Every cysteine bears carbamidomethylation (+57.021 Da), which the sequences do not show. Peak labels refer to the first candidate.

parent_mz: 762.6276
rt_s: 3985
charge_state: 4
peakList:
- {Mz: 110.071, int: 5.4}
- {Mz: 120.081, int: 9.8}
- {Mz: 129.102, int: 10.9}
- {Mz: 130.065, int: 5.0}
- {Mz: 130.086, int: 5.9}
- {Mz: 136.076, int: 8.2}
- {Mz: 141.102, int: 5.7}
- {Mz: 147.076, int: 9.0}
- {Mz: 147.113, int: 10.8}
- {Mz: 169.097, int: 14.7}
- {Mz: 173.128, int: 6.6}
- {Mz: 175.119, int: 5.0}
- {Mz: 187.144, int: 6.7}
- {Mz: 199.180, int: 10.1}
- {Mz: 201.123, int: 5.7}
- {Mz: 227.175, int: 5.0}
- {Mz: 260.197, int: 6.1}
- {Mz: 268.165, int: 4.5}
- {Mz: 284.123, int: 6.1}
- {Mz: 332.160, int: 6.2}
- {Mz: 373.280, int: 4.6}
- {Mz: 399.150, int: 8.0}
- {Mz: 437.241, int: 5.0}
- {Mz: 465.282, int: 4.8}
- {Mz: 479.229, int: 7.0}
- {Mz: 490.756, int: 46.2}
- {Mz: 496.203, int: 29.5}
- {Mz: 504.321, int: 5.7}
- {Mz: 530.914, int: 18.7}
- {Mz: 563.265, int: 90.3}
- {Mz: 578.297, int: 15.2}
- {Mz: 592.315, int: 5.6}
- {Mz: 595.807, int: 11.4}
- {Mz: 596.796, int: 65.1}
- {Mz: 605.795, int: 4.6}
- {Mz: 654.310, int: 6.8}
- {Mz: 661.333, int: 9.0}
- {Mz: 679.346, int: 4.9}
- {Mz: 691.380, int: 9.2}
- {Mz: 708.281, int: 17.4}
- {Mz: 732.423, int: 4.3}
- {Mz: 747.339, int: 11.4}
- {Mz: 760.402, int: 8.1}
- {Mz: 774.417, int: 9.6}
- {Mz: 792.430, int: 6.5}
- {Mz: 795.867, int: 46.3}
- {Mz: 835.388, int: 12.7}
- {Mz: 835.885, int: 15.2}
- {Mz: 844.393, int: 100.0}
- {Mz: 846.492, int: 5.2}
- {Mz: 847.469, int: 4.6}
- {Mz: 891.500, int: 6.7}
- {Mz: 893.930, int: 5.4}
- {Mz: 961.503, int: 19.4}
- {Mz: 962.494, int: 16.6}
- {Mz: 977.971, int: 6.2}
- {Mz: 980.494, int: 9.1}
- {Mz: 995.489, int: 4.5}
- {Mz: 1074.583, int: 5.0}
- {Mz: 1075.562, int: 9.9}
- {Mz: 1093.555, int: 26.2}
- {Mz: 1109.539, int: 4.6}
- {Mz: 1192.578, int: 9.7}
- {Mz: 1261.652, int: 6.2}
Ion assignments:
175.119	y1+ +R
980.494	y8+
490.756	y8++
1192.578	y10+ +PD
596.796	y10++
654.310	y11++ +D
747.339	y13++ +GE
795.867	y14++ +P
530.914	y14+++
844.393	y15++ +P
563.265	y15+++
893.930	y16++ +V
977.971	y18++ +PA
592.315	b5+
691.380	b6+ +V
792.430	b7+ +T
891.500	b8+ +V
1093.555	b10+ +SD
1261.652	b12+ +PA
962.494	y8-H2O+
835.388	y15-H2O++
835.885	y15-NH3++
774.417	b7-H2O+
141.102	int PA-CO
169.097	int PA
173.128	int VT-CO
201.123	int VT
268.165	int PAV
284.123	int DPA
332.160	int PAY
399.150	int PGED
479.229	int PAYF
496.203	int PPGED
578.297	int PAYFV
679.346	int PAYFVT
120.081	immonium F
136.076	immonium Y
First choice: IPAYFVTVSDPAVPPGEDPDGRYWVSGR
Probability: 0.90
Competing matches: -
Elemental formula: C140H203N35O42
Precursor mass error: -0.4 ppm
From protein: Valine--tRNA ligase (VARS1, P26640)
Protein positions: 731-758
Observed mass: 3046.481 Da

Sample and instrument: Sample source (organism): Homo sapiens. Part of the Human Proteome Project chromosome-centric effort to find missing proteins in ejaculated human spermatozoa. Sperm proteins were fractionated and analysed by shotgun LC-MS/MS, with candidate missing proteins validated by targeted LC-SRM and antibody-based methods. The protease here was trypsin. Tandem mass spectra were obtained by HCD.